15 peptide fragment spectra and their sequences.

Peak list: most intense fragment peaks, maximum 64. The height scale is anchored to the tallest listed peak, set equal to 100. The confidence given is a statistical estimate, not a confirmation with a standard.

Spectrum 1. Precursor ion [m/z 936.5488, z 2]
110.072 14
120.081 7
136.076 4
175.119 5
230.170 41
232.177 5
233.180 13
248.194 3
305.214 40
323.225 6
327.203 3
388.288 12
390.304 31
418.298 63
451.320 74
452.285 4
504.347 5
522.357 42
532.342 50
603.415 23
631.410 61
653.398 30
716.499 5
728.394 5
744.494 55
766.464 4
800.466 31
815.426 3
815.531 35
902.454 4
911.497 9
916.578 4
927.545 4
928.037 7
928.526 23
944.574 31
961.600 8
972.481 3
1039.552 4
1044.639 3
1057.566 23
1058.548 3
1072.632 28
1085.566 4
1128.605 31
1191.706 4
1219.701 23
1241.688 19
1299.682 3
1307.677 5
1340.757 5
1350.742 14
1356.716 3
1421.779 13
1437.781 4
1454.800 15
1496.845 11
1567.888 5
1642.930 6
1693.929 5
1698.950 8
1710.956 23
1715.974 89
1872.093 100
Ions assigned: imm F = 120.081, tag ion = 305.214, int. NVL = 327.203, a1 = 390.304, b1 = 418.298, y1 = 451.320, a2 = 504.347, y2 = 522.357, b2 = 532.342, a3 = 603.415, b3 = 631.410, y3 = 653.398, a4 = 716.499, b4 = 744.494, y4 = 800.466, b5 = 815.531, y5-NH3 = 911.497, a6 = 916.578, prec-H2O^2 = 927.545, prec-NH3^2 = 928.037, y5 = 928.526, b6 = 944.574, y6-H2O = 1039.552, a7 = 1044.639, y6 = 1057.566, b7 = 1072.632, y7 = 1128.605, a8 = 1191.706, b8 = 1219.701, y8 = 1241.688, y9 = 1340.757, b9 = 1350.742, b10 = 1421.779, y10-NH3 = 1437.781, y10 = 1454.800, prec = 1872.093
Assignment: (+304.21)-INVLAEQFMAK(+304.21)
Estimated confidence: 99%
Share of listed intensity explained: 75% | Bond coverage: 10 of 10 | Neutral mass: 1871.083 Da

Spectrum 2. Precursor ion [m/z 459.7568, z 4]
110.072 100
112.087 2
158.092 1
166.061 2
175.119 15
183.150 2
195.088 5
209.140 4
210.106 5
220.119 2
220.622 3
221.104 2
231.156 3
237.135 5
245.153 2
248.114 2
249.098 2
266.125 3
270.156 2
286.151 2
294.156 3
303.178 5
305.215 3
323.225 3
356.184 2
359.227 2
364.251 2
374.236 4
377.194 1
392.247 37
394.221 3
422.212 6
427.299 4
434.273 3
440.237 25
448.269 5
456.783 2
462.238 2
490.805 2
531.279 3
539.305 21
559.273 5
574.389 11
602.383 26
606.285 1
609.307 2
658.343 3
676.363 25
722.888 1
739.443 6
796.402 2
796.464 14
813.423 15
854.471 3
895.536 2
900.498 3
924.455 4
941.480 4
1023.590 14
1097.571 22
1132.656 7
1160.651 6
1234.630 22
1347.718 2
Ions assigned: imm H = 110.072, imm R-NH3 = 112.087, y1-NH3 = 158.092, y1 = 175.119, int. HG = 195.088, int. HV-CO = 209.140, y3^2 = 220.622, int. HV = 237.135, int. QH = 266.125, y4^2 = 270.156, y2-NH3 = 286.151, int. HGV = 294.156, y2 = 303.178, tag ion = 305.215, a1 = 364.251, b1 = 392.247, int. HGVQ = 422.212, y3 = 440.237, b6^2 = 448.269, y4 = 539.305, a3 = 574.389, b3 = 602.383, y10-NH3^2 = 609.307, y5 = 676.363, y12^2 = 722.888, b4 = 739.443, y6-NH3 = 796.402, b5 = 796.464, y6 = 813.423, b6 = 895.536, y7-NH3 = 924.455, y7 = 941.480, b7 = 1023.590, y9 = 1097.571, a8 = 1132.656, b8 = 1160.651, y10 = 1234.630, y11 = 1347.718
Assignment: (+304.21)-SPLHGVQHHVHQR
Estimated confidence: 99%
Share of listed intensity explained: 87% | Bond coverage: 12 of 12 | Neutral mass: 1834.998 Da

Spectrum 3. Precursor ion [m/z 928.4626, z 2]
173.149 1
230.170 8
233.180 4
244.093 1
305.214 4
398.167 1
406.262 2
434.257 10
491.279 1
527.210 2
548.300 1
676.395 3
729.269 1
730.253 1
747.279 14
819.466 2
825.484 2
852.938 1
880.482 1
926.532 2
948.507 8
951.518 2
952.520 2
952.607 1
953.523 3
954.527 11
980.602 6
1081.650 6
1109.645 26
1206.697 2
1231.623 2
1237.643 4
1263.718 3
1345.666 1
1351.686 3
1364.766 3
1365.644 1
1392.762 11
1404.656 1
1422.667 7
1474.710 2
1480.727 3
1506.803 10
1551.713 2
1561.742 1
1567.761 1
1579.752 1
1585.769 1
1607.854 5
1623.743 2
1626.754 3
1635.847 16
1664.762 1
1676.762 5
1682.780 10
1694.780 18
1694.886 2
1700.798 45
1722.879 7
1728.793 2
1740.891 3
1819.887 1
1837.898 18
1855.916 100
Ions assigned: tag ion = 305.214, int. PGEN = 398.167, a1 = 406.262, b1 = 434.257, b2 = 491.279, int. PGENE = 527.210, b3 = 548.300, int. GGK(+304.21)E = 676.395, y7-H2O = 729.269, y7-NH3 = 730.253, y7 = 747.279, b11-H2O^2 = 852.938, a4 = 952.607, b4 = 980.602, a5 = 1081.650, b5 = 1109.645, b6 = 1206.697, b7 = 1263.718, a8 = 1364.766, y10 = 1365.644, b8 = 1392.762, y11-H2O = 1404.656, y11 = 1422.667, b9 = 1506.803, a10 = 1607.854, b10 = 1635.847, a11 = 1694.886, b11 = 1722.879, prec = 1855.916
Assignment: (+304.21)-EGGK(+304.21)EPGENESD
Estimated confidence: 99%
Share of listed intensity explained: 58% | Bond coverage: 11 of 11 | Neutral mass: 1854.911 Da

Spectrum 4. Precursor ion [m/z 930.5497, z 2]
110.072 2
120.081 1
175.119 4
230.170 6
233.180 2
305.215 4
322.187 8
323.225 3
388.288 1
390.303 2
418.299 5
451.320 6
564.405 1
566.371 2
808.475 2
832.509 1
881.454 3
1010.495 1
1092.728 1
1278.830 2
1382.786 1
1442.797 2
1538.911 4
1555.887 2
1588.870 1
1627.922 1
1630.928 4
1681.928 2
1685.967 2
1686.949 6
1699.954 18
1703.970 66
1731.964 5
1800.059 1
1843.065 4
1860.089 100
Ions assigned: imm F = 120.081, y1 = 175.119, tag ion = 305.215, y2 = 322.187, a1 = 390.303, b1 = 418.299, y7 = 881.454, y8 = 1010.495, b4 = 1092.728, b6 = 1278.830, y9 = 1442.797, b8 = 1538.911, b9 = 1685.967, prec = 1860.089
Assignment: (+304.21)-LK(+304.21)ELSVMEFR
Estimated confidence: 90%
Share of listed intensity explained: 50% | Bond coverage: 7 of 9 | Neutral mass: 1859.085 Da

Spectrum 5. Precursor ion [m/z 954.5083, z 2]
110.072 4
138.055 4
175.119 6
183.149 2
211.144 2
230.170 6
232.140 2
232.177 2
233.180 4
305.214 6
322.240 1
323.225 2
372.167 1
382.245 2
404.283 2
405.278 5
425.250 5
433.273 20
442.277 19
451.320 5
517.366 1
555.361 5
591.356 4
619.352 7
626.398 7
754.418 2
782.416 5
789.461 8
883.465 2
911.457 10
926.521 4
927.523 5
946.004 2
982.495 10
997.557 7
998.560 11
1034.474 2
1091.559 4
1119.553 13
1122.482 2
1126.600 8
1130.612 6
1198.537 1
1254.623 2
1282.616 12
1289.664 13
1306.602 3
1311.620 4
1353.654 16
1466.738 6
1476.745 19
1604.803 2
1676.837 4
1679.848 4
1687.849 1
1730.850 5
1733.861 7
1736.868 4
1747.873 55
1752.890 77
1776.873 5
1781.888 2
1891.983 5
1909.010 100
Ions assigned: imm H = 110.072, y1 = 175.119, y2 = 232.140, tag ion = 305.214, int. AHY = 372.167, a1 = 405.278, y4-NH3 = 425.250, b1 = 433.273, y4 = 442.277, y5 = 555.361, a2 = 591.356, b2 = 619.352, y6 = 626.398, a3 = 754.418, b3 = 782.416, y7 = 789.461, a4 = 883.465, b4 = 911.457, y8 = 926.521, b5 = 982.495, y9 = 997.557, a6 = 1091.559, b6 = 1119.553, y10 = 1126.600, a7 = 1254.623, b7 = 1282.616, y11 = 1289.664, b8 = 1353.654, b9 = 1466.738
Assignment: (+304.21)-QWYEAHYALPLGR
Estimated confidence: 99%
Share of listed intensity explained: 37% | Bond coverage: 11 of 12 | Neutral mass: 1907.002 Da

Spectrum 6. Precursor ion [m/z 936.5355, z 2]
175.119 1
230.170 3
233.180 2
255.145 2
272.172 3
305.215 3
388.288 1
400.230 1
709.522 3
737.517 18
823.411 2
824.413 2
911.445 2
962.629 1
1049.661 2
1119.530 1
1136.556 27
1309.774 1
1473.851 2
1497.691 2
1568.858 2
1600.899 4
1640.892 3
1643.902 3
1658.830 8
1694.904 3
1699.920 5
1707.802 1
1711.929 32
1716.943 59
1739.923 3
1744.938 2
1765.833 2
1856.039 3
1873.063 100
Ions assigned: y1 = 175.119, y2-NH3 = 255.145, y2 = 272.172, tag ion = 305.215, y3 = 400.230, a1 = 709.522, b1 = 737.517, y6 = 823.411, b3 = 962.629, b4 = 1049.661, b6 = 1309.774, b8 = 1600.899
Assignment: (+304.21)-K(+304.21)PQSPYYQPR
Estimated confidence: 90%
Share of listed intensity explained: 13% | Bond coverage: 7 of 9 | Neutral mass: 1871.056 Da

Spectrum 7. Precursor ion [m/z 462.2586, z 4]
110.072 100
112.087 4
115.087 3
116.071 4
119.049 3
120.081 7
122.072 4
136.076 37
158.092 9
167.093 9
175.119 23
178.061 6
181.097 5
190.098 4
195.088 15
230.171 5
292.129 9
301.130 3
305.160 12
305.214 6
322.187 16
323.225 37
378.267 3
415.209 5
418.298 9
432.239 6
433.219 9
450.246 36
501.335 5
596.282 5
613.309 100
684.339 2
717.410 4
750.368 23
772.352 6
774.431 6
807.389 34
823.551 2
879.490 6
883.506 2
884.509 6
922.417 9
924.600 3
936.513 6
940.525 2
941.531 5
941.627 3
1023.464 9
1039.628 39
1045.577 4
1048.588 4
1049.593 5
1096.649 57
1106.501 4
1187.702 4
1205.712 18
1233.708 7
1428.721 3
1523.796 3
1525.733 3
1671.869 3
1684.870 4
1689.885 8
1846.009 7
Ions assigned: imm R-NH3 = 112.087, imm F = 120.081, imm Y = 136.076, y1-NH3 = 158.092, y1 = 175.119, y2-NH3 = 305.160, tag ion = 305.214, y2 = 322.187, b3^2 = 323.225, b1 = 418.298, y3-H2O = 432.239, y3-NH3 = 433.219, y3 = 450.246, y4-NH3 = 596.282, y4 = 613.309, a9 = 1205.712, b9 = 1233.708, y12 = 1428.721, prec = 1846.009
Assignment: (+304.21)-IARLTTGSEYQFR
Estimated confidence: 99%
Share of listed intensity explained: 44% | Bond coverage: 6 of 12 | Neutral mass: 1845.005 Da

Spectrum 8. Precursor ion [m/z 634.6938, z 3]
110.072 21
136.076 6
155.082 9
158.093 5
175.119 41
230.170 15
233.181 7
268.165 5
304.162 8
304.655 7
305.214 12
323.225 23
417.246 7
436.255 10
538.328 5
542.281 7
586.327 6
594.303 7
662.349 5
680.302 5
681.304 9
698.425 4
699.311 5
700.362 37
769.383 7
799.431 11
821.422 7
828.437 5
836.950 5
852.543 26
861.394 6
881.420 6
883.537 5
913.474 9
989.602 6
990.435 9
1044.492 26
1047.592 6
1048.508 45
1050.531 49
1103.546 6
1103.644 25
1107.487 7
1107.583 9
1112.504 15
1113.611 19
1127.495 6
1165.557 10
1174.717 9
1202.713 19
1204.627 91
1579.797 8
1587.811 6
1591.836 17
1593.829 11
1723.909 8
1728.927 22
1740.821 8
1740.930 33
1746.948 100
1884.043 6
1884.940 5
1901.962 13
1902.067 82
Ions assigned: imm H = 110.072, y1-NH3 = 158.093, y1 = 175.119, y2 = 304.162, tag ion = 305.214, y3 = 417.246, y6 = 700.362, y7 = 799.431, b2 = 852.543, y8 = 913.474, b3 = 989.602, y9 = 1050.531, b4 = 1103.644, y10 = 1165.557, a5 = 1174.717, b5 = 1202.713, prec = 1902.067
Assignment: (+304.21)-K(+304.21)DHNVPGELER
Estimated confidence: 99%
Share of listed intensity explained: 37% | Bond coverage: 8 of 10 | Neutral mass: 1901.060 Da

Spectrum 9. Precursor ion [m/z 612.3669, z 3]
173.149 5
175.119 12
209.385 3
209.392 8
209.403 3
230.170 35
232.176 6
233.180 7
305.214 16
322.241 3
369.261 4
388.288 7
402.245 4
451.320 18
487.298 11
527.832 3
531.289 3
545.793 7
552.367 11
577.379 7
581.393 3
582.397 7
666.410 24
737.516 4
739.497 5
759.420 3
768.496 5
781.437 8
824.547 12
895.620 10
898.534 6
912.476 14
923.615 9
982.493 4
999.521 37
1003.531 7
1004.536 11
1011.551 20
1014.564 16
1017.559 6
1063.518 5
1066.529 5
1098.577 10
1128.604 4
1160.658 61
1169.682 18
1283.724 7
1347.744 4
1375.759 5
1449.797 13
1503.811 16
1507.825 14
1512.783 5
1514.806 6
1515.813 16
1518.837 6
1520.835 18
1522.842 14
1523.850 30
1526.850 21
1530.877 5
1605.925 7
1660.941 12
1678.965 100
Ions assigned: tag ion = 305.214, b1^2 = 369.261, y1 = 451.320, b4^2 = 527.832, y2 = 552.367, y3 = 666.410, b1 = 737.516, y4 = 781.437, b2 = 824.547, a3 = 895.620, y5 = 912.476, b3 = 923.615, y6 = 1011.551, y7 = 1098.577, b5 = 1169.682, b6 = 1283.724
Assignment: (+304.21)-K(+304.21)SVMDNTK(+304.21)
Estimated confidence: 99%
Share of listed intensity explained: 24% | Bond coverage: 7 of 7 | Neutral mass: 1834.079 Da

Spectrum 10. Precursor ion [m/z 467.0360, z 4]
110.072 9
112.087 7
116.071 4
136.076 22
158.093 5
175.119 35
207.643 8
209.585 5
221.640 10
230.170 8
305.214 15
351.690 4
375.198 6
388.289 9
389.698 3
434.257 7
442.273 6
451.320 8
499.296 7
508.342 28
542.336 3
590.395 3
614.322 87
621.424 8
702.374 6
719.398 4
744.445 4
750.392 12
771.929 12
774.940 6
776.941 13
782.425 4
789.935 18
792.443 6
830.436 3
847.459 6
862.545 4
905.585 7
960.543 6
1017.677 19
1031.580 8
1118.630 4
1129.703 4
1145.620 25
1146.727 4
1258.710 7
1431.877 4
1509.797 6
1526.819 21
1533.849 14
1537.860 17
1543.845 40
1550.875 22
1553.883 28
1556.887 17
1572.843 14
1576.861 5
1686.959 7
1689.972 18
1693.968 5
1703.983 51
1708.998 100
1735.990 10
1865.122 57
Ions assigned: imm R-NH3 = 112.087, y1-NH3 = 158.093, y1 = 175.119, tag ion = 305.214, b3-NH3^2 = 351.690, b1 = 434.257, y2-NH3 = 590.395, b3-NH3 = 702.374, b3 = 719.398, b4-NH3 = 830.436, b4 = 847.459, y5 = 905.585, b5 = 960.543, b6 = 1031.580, y7-NH3 = 1129.703, b7 = 1145.620, y7 = 1146.727, b8 = 1258.710, y9 = 1431.877, prec = 1865.122
Assignment: (+304.21)-EREQLANLK(+304.21)R
Estimated confidence: 90%
Share of listed intensity explained: 23% | Bond coverage: 8 of 9 | Neutral mass: 1864.115 Da

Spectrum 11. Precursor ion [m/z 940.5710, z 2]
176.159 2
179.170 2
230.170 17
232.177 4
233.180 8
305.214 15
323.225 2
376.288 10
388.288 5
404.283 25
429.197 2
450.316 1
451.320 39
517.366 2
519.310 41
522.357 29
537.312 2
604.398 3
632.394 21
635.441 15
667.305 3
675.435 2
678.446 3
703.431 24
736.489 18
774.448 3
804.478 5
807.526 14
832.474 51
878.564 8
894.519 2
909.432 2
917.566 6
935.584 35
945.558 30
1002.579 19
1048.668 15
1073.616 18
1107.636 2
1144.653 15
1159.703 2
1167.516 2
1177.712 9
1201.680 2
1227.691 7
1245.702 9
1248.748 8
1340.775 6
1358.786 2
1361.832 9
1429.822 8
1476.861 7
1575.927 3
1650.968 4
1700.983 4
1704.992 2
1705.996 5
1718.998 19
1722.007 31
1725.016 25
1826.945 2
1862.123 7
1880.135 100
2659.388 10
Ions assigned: tag ion = 305.214, a1 = 376.288, b1 = 404.283, int. DLAE = 429.197, y1 = 451.320, b2 = 519.310, y2 = 522.357, a3 = 604.398, b3 = 632.394, y3 = 635.441, a4 = 675.435, b4 = 703.431, y4 = 736.489, a5 = 804.478, y5 = 807.526, b5 = 832.474, y6 = 878.564, y7-H2O = 917.566, y7 = 935.584, b6 = 945.558, b7 = 1002.579, y8 = 1048.668, b8 = 1073.616, b9 = 1144.653, y9-H2O = 1159.703, y9 = 1177.712, b10-H2O = 1227.691, b10 = 1245.702, y10 = 1248.748, b11-H2O = 1340.775, b11 = 1358.786, y11 = 1361.832, b12 = 1429.822, y12 = 1476.861, prec = 1880.135
Assignment: (+304.21)-VDLAEIGAATLAK(+304.21)
Estimated confidence: 99%
Share of listed intensity explained: 78% | Bond coverage: 12 of 12 | Neutral mass: 1879.127 Da

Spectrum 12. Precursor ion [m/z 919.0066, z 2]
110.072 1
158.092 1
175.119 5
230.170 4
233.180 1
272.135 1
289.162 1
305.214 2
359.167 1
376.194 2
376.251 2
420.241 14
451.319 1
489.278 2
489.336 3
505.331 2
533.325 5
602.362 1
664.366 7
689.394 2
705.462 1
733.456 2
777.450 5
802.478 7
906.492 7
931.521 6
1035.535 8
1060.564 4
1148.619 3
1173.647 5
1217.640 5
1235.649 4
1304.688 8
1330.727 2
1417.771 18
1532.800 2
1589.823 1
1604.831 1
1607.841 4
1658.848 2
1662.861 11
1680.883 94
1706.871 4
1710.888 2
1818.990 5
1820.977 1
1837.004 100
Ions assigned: y1-NH3 = 158.092, y1 = 175.119, y2-NH3 = 272.135, y2 = 289.162, tag ion = 305.214, y3-NH3 = 359.167, y3 = 376.194, b1 = 420.241, y4 = 489.278, a2 = 505.331, b2 = 533.325, y5 = 602.362, b3 = 664.366, y6 = 689.394, b4 = 777.450, y7 = 802.478, b5 = 906.492, y8 = 931.521, b6 = 1035.535, y9 = 1060.564, b7 = 1148.619, y10 = 1173.647, b8-H2O = 1217.640, b8 = 1235.649, y11 = 1304.688, b9-H2O = 1330.727, y12 = 1417.771, prec = 1837.004
Assignment: (+304.21)-DIMLEELSLLSNR
Estimated confidence: 99%
Share of listed intensity explained: 61% | Bond coverage: 12 of 12 | Neutral mass: 1835.999 Da

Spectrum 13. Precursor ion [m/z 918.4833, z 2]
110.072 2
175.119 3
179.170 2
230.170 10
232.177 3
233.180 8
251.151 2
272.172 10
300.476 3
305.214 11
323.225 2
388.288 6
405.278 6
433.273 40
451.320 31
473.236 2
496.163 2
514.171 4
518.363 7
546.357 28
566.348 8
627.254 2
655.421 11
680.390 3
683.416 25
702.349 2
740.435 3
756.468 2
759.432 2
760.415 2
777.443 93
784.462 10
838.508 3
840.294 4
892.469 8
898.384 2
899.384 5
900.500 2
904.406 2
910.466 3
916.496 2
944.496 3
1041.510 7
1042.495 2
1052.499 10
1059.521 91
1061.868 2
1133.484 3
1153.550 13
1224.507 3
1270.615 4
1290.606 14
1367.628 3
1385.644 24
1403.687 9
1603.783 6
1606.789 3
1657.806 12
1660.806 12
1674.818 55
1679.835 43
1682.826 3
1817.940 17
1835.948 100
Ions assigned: imm H = 110.072, int. LH = 251.151, tag ion = 305.214, a1 = 405.278, b1 = 433.273, y1 = 451.320, int. HTC(+57.02)D = 514.171, a2 = 518.363, b2 = 546.357, y2 = 566.348, a3 = 655.421, y3 = 680.390, b3 = 683.416, y9^2 = 702.349, a4 = 756.468, y4-H2O = 759.432, y4-NH3 = 760.415, y4 = 777.443, b4 = 784.462, y5 = 892.469, a5 = 916.496, b5 = 944.496, b6-H2O = 1041.510, b6-NH3 = 1042.495, y6 = 1052.499, b6 = 1059.521, y7 = 1153.550, b8 = 1270.615, y8 = 1290.606, b9-H2O = 1367.628, b9 = 1385.644, y9 = 1403.687, prec = 1835.948
Assignment: (+304.21)-QLHTC(+57.02)DPNDK(+304.21)
Estimated confidence: 99%
Share of listed intensity explained: 71% | Bond coverage: 9 of 9 | Neutral mass: 1834.952 Da

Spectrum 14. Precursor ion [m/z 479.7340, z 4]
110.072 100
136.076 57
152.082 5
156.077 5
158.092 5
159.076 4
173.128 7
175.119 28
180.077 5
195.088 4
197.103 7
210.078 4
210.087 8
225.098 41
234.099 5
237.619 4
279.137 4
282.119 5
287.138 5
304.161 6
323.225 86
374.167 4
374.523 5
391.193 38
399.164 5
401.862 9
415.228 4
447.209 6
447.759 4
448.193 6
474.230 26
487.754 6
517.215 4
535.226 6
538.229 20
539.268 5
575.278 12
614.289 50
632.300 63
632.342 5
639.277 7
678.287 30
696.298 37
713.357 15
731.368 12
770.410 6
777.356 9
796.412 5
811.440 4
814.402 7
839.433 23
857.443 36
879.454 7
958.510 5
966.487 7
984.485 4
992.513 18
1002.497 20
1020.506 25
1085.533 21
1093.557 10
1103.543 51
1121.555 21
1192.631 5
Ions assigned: imm H = 110.072, imm Y = 136.076, y1-NH3 = 158.092, int. GT = 159.076, y1 = 175.119, y2-NH3 = 287.138, y2 = 304.161, y3-NH3 = 374.167, y3 = 391.193, y4-CH4SO = 474.230, y4 = 538.229, y5-CH4SO = 575.278, y6-CH4SO = 632.300, y5 = 639.277, y6-H2O = 678.287, y6 = 696.298, y7-CH4SO = 731.368, b5 = 770.410, y7-H2O = 777.356, b6-H2O = 839.433, b6 = 857.443, a7 = 992.513, b7-H2O = 1002.497, b7 = 1020.506, a8 = 1093.557, b8-H2O = 1103.543, b8 = 1121.555
Assignment: (+304.21)-HSGPSSYTVGTM(+15.99)SER
Estimated confidence: 99%
Share of listed intensity explained: 63% | Bond coverage: 10 of 14 | Neutral mass: 1914.907 Da

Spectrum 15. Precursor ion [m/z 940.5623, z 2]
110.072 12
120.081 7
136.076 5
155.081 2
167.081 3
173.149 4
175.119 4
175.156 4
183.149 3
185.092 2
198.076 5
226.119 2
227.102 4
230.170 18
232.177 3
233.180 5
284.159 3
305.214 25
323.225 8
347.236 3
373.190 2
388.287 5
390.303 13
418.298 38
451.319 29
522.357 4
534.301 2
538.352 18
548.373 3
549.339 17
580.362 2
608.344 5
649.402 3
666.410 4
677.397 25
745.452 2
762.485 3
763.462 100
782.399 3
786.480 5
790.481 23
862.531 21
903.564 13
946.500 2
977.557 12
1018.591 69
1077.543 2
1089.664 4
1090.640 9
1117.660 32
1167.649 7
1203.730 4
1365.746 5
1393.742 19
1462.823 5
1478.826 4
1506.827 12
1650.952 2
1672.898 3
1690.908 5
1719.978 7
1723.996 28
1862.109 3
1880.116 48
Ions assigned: int. PQ = 226.119, tag ion = 305.214, int. MQL = 373.190, a1 = 390.303, b1 = 418.298, y1 = 451.319, y2 = 538.352, b2 = 549.339, a3 = 649.402, y3 = 666.410, b3 = 677.397, y4-H2O = 745.452, a4 = 762.485, y4 = 763.462, b4 = 790.481, y5 = 862.531, b5 = 903.564, y6 = 977.557, b6 = 1018.591, a7 = 1089.664, y7 = 1090.640, b7 = 1117.660, y8 = 1203.730, y10 = 1462.823, prec = 1880.116
Assignment: (+304.21)-IMQLLDVPQSK(+304.21)
Estimated confidence: 99%
Share of listed intensity explained: 70% | Bond coverage: 10 of 10 | Neutral mass: 1879.110 Da

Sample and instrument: Sample source (organism): Python bivittatus. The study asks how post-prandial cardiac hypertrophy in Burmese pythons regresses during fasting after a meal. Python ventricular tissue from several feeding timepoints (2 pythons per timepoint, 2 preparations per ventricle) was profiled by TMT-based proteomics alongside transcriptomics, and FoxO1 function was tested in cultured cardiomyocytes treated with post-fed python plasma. Digested with trypsin. The spectra were recorded on Q Exactive HF-X. These are deconvoluted peaks, so an ion of higher charge, the precursor included, can appear at its 1+ m/z.